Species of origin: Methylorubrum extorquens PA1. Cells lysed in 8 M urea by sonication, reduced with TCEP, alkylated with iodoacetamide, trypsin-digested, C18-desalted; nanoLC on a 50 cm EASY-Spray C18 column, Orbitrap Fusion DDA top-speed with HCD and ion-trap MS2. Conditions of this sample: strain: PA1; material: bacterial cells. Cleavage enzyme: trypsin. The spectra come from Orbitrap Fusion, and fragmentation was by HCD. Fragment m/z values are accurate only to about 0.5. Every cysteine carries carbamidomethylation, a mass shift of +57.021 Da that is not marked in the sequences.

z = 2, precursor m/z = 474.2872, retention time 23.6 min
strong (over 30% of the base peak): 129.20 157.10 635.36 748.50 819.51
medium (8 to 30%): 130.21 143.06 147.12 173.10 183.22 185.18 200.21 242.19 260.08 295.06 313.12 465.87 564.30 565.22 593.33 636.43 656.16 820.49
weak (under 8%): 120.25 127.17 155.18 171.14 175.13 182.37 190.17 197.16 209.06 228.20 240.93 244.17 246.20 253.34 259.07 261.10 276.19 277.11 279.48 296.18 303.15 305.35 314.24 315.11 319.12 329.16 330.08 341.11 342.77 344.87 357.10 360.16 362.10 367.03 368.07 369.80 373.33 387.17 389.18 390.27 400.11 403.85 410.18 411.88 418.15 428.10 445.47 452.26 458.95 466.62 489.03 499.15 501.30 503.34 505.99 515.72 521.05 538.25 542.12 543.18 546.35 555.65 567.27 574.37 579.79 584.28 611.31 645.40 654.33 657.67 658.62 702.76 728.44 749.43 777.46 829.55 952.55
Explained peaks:
* 129.20 = y1-H2O
* 147.12 = y1
* 183.22 = b2-NH3
* 200.21 = b2
* 228.20 = y2-H2O
* 246.20 = y2
* 303.15 = y3
* 313.12 = b3
* 360.16 = y4
* 564.30 = y6
* 635.36 = y7
* 636.43 = y7 13C
* 645.40 = b7
* 748.50 = y8
* 749.43 = y8 13C
* 819.51 = y9
* 820.49 = y9 13C
Plausible peptides: {"KALAGFGGVK": "99%"}
Monoisotopic mass: 946.5600 Da
Mass error: -0.2 ppm
Matched intensity: 44%
Bond coverage: 8 of 9
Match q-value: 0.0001
Taxon: Methylorubrum extorquens
Residues the ladder does not order: G5-F6